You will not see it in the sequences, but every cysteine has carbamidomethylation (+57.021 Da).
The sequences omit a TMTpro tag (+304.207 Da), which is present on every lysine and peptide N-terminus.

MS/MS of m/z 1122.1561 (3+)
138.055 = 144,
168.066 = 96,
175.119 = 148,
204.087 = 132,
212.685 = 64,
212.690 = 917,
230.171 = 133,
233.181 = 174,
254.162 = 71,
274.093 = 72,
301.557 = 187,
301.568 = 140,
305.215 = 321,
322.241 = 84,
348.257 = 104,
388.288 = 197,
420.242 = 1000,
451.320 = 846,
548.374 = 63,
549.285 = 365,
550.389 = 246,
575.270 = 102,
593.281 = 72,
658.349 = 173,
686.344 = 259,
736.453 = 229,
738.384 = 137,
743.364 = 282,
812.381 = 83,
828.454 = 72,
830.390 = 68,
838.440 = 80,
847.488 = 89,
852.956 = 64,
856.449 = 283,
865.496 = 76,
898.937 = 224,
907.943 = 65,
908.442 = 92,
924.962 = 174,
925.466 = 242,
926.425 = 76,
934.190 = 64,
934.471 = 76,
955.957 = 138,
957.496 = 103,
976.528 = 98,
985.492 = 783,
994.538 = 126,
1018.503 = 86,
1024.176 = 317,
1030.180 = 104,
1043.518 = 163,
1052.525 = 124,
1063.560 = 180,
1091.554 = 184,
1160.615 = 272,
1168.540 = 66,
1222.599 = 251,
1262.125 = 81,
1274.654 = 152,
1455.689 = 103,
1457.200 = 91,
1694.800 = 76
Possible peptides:
1. DEHGLEPAS[+79.9663]PRHS[+79.9663]DNPS[+79.9663]EEGEVK, probability 95%
Theoretical neutral mass: 3363.4344 Da
Mass error: +3.6 ppm
Explained intensity: 54%
Backbone bonds with an ion: 11 of 22
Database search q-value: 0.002
Source protein: Chromodomain-helicase-DNA-binding protein 2 (Chd2, E9PZM4)
Location: 1357-1379
Measured neutral mass: 3363.446 Da
Peak annotations: internal PR 254.162 | tag ion 305.215 | b(1) 420.242 | y(1) 451.320 | b(2) 549.285 | y(2) 550.389 | a(3) 658.349 | b(3) 686.344 | y(4) 736.453 | b(11)-98(2+) 738.384 | b(4) 743.364 | a(5) 828.454 | b(5)-18 838.440 | y(5)-18 847.488 | b(5) 856.449 | y(5) 865.496 | a(6) 957.496 | y(6)-18 976.528 | b(6) 985.492 | y(6) 994.538 | y(7)-98 1063.560 | y(8)-98 1160.615 | b(9)-98 1222.599 | y(9)-98 1274.654

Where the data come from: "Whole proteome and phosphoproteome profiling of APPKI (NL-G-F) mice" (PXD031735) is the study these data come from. The sample was sourced from Mus musculus. The sample: material: brain. Cleavage enzyme: trypsin. MS instrument: Q Exactive HF | fragmentation: HCD.